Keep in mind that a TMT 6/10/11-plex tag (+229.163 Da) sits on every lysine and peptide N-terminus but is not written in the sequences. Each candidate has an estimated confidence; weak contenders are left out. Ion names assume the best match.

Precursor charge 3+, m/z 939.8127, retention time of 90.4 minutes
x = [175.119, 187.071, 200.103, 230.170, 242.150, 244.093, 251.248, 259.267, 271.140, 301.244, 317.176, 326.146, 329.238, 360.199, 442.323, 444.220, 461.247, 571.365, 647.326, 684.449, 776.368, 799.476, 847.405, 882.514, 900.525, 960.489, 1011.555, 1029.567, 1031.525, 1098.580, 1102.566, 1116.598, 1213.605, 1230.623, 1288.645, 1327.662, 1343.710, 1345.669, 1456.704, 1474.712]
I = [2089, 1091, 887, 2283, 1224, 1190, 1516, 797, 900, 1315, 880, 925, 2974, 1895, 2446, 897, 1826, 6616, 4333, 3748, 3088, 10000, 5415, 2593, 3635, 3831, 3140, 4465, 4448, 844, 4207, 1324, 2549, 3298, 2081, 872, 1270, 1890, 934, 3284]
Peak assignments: 175.119 y1, 360.199 y3, 461.247 y4, 647.326 y5, 776.368 y6, 847.405 y7, 960.489 y8, 1031.525 y9, 1102.566 y10, 1230.623 y11, 1343.710 y12, 329.238 b1, 442.323 b2, 571.365 b3, 684.449 b4, 799.476 b5, 900.525 b6, 1029.567 b7, 1116.598 b8, 1288.645 b10, 1345.669 b11, 1474.712 b12, 444.220 y4-NH3, 882.514 b6-H2O, 1011.555 b7-H2O, 1098.580 b8-H2O, 1213.605 b9-H2O, 1327.662 b11-H2O, 1456.704 b12-H2O, 301.244 a1, 187.071 int GE, 200.103 int QA, 242.150 int IQ, 244.093 int GGE, 271.140 int QAA, 230.170 whole tag
First choice: VLELDTESDGGEIQAALAEWTGQR (confidence 0.99)
Modified residues: only the fixed ones | Calculated monoisotopic mass: 2816.4031 Da | Mass error: +4.7 ppm | Bond coverage: 21 of 23 | Neutral mass: 2816.416 Da

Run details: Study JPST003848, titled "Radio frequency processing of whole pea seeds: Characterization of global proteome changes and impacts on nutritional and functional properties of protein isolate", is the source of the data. The sample derives from Lathyrus oleraceus subsp. oleraceus. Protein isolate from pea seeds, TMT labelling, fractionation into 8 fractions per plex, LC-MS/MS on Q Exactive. Experimental condition: material: seed protein isolate. Protease: trypsin. Data were collected on Q Exactive.